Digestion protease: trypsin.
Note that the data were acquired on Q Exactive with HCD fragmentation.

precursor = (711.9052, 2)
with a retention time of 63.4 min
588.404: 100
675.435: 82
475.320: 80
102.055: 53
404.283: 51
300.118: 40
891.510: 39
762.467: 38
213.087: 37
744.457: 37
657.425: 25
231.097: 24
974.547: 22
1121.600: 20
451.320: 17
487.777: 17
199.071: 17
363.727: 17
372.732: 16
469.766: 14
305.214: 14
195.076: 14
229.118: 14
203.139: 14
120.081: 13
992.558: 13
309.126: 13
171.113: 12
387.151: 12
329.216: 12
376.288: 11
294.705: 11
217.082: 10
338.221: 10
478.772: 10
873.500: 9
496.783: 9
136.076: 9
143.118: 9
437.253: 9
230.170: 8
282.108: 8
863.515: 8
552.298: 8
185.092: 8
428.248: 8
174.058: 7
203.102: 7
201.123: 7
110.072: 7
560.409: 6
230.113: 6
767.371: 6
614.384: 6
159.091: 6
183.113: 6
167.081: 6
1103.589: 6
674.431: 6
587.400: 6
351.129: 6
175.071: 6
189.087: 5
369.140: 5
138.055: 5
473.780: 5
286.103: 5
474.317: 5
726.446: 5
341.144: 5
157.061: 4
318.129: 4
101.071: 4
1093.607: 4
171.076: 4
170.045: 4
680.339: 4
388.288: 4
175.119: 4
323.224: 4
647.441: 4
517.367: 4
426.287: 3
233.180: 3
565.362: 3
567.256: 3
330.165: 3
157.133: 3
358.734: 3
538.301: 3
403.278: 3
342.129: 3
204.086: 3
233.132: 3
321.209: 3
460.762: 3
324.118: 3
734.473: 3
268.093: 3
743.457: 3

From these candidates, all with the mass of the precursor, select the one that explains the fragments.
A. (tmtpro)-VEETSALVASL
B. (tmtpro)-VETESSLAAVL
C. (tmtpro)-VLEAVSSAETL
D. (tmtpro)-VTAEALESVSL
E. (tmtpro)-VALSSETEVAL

E. b and y ions matched to peaks: 1 for A, 2 for B, 2 for C, 1 for D and 9 for E.

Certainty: firm, 99%
Peak labels:
102.055 immonium E
143.118 internal VA-CO
157.061 internal SS-H2O
171.113 internal VA
175.071 internal SS
183.113 internal LS-H2O
189.087 internal SE-CO
199.071 internal SE-H2O
201.123 internal LS
203.102 internal ET-CO
203.139 y2
213.087 internal ET-H2O
217.082 internal SE
229.118 internal EV
231.097 internal ET
300.118 internal SET-H2O
305.214 cleaved tag
318.129 internal SET
330.165 internal TEV
376.288 a1
404.283 b1
475.320 b2
560.409 a3
588.404 b3
647.441 a4
657.425 b4-H2O
675.435 b4
734.473 a5
744.457 b5-H2O
762.467 b5
863.515 a6
873.500 b6-H2O
891.510 b6
974.547 b7-H2O
992.558 b7
1093.607 a8
1103.589 b8-H2O
1121.600 b8